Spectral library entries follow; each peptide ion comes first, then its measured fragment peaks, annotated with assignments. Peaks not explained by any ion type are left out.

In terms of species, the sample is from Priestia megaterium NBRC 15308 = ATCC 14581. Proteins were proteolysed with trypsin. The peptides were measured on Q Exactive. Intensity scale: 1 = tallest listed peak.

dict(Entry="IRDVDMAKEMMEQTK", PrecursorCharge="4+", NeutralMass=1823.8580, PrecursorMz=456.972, msms=[(129.102, 1.000, "y1-H2O"), (130.086, 0.152, "y1-NH3"), (147.113, 0.236, "y1"), (200.139, 0.087, "internal-AK"), (248.160, 0.155, "y2"), (253.165, 0.206, "b2-NH3"), (270.192, 0.102, "b2"), (358.208, 0.147, "y3-H2O"), (359.192, 0.225, "y3-NH3"), (385.219, 0.649, "b3"), (484.289, 0.141, "b4"), (486.230, 0.095, "internal-RDVD"), (487.250, 0.321, "y4-H2O"), (505.257, 0.131, "y4"), (599.315, 0.731, "b5"), (636.296, 0.120, "y5"), (730.353, 0.100, "b6"), (767.342, 0.098, "y6"), (801.393, 0.191, "b7"), (896.382, 0.195, "y7"), (929.480, 0.087, "b8"), (1040.515, 0.270, "b9-H2O"), (1058.527, 0.207, "b9")])
Certainty: 99%

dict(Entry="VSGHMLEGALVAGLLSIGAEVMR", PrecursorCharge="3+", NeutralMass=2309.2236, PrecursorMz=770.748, msms=[(173.129, 0.044, "internal-LS-CO"), (175.119, 0.272, "y1"), (183.113, 0.039, "internal-LS-H2O"), (201.124, 0.031, "internal-LS"), (242.151, 0.053, "internal-GAL"), (258.108, 0.057, "internal-EGA"), (289.133, 0.055, "y2-NH3"), (300.154, 0.040, "internal-LEG"), (306.158, 0.075, "y2"), (388.202, 0.042, "y7++"), (405.228, 0.164, "y3"), (441.707, 0.039, "b9++"), (534.268, 0.080, "y4"), (605.308, 0.188, "y5"), (662.328, 1.000, "y6"), (754.356, 0.066, "b7"), (775.415, 0.245, "y7"), (862.444, 0.595, "y8"), (882.413, 0.373, "b9"), (975.526, 0.220, "y9"), (995.497, 0.491, "b10"), (1094.558, 0.101, "b11"), (1145.639, 0.088, "y11"), (1222.629, 0.202, "b13")])
Certainty: 99%

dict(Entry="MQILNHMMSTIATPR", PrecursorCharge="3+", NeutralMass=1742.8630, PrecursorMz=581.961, msms=[(175.119, 0.196, "y1"), (224.114, 0.071, "internal-NH-CO"), (243.080, 0.314, "b2-NH3"), (252.109, 0.267, "internal-NH"), (255.145, 0.428, "y2-NH3"), (260.106, 0.662, "b2"), (269.106, 0.193, "internal-HM"), (272.172, 0.297, "y2"), (365.193, 0.181, "internal-LNH"), (373.218, 0.113, "y3"), (383.151, 0.147, "internal-NHM"), (426.246, 0.265, "y4-H2O"), (444.256, 0.514, "y4"), (478.278, 0.082, "internal-ILNH"), (496.234, 0.085, "internal-LNHM"), (557.341, 0.295, "y5"), (658.389, 0.246, "y6"), (720.352, 0.130, "b6-NH3"), (737.377, 0.158, "b6"), (745.420, 0.633, "y7"), (858.449, 0.132, "y8-H2O"), (876.460, 1.000, "y8"), (1007.500, 0.710, "y9"), (1144.560, 0.354, "y10"), (1258.603, 0.112, "y11")])
Certainty: 99%

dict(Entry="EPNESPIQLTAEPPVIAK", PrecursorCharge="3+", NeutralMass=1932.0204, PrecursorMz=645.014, msms=[(147.113, 0.139, "y1"), (209.093, 0.127, "b2-H2O"), (218.150, 0.082, "y2"), (294.181, 0.267, "internal-PPV"), (313.115, 0.226, "internal-NES-H2O"), (323.135, 0.223, "b3-H2O"), (331.125, 0.143, "internal-NES"), (331.234, 0.119, "y3"), (339.203, 0.204, "internal-PIQ"), (407.265, 0.204, "internal-PPVI"), (478.301, 0.134, "internal-PPVIA"), (527.354, 0.133, "y5"), (539.211, 0.197, "b5-H2O"), (624.407, 1.000, "y6"), (767.359, 0.106, "b7"), (824.487, 0.097, "y8"), (925.539, 0.084, "y9")])
Certainty: 98%